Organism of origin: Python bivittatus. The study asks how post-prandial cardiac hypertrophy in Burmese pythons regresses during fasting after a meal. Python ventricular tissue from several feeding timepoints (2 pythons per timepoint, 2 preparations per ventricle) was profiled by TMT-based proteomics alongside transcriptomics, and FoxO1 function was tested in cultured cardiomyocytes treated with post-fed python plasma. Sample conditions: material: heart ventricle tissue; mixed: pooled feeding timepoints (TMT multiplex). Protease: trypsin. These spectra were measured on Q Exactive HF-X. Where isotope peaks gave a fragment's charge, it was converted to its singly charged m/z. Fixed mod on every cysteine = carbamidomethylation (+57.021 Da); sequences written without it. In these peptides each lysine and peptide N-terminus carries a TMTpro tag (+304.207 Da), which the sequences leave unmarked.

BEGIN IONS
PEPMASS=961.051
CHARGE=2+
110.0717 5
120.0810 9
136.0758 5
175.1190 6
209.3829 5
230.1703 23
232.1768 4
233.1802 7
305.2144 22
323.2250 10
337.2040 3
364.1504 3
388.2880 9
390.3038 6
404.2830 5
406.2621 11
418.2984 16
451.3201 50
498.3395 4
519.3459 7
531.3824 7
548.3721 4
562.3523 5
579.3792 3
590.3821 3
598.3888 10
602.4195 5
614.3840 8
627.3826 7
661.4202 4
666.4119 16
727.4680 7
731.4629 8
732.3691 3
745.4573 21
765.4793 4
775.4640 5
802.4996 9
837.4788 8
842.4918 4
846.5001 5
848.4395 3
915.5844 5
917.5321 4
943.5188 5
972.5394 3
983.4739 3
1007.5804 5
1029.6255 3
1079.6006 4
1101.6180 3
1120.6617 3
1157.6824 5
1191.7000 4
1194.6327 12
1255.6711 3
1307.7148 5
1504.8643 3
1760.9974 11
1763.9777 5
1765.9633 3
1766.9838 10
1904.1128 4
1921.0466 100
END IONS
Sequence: TIFGNIEDIYK (confidence 99%)
Mods: only the fixed ones
Formula: C77[13C]14H143N15[15N]4O25
Monoisotopic mass: 1920.0854 Da
Matched intensity: 30%
Measured neutral mass: 1920.087 Da
Peaks accounted for: 451.3201 = y1 | 305.2144 = cleaved tag | 666.4119 = b3 | 1194.6327 = b8 | 406.2621 = b1 | 120.0810 = imm(F) | 614.3840 = y2 | 837.4788 = b5 | 519.3459 = b2 | 727.4680 = y3 | 1307.7148 = b9 | 136.0758 = imm(Y) | 1079.6006 = b7 | 842.4918 = y4